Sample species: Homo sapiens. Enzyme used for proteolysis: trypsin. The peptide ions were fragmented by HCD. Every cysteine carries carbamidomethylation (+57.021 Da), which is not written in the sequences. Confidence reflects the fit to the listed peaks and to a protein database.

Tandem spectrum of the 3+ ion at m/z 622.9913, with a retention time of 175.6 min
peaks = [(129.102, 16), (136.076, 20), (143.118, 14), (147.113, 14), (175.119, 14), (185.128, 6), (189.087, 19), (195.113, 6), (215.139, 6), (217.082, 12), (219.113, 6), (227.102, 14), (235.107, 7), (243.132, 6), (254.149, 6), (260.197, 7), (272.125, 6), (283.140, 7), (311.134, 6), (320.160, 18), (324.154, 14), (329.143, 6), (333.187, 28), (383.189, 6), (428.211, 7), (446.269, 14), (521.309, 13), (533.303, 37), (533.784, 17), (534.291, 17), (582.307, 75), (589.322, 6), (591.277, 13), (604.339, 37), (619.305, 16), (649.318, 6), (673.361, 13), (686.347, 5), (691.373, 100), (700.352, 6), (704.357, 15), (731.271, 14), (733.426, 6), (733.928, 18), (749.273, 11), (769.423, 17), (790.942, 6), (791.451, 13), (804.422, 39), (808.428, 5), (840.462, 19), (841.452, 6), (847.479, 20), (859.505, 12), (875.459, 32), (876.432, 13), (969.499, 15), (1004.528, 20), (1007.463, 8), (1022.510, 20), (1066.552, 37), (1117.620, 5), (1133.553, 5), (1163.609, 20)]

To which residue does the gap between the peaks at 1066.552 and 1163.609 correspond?
Gap 97.057: proline (P), residue mass 97.053.

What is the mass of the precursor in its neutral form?
1865.952 Da, found by subtracting 1.00728 from the m/z and multiplying the difference by 3.

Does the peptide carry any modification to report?
No modification to report.

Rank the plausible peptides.
  VGDGVYLPPEAFTFNIK (confidence 99%)

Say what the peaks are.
{"147.113": "y1 +K", "260.197": "y2 +I", "521.309": "y4 +FN", "769.423": "y6 +FT", "840.462": "y7 +A", "969.499": "y8 +E", "1066.552": "y9 +P", "533.784": "y9(2+)", "1163.609": "y10 +P", "582.307": "y10(2+)", "272.125": "b3 +VGD", "329.143": "b4 +G", "428.211": "b5 +V", "591.277": "b6 +Y", "704.357": "b7 +L", "604.339": "y5-18", "875.459": "y16-18(2+)", "311.134": "b4-18", "686.347": "b7-18", "129.102": "a2", "320.160": "internal-GVY", "324.154": "internal-PPE", "136.076": "immonium Y"}

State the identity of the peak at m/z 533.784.
m/z 533.784, ion y9(2+), the last 9 residues (PEAFTFNIK), charge 2+.

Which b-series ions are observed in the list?
b3, b4, b5, b6 and b7.

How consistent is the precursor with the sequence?
Against the calculated m/z of 622.9927, the error is -2.3 ppm.

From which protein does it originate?
DNA (cytosine-5)-methyltransferase 1 (DNMT1, P26358), residues 935 to 951.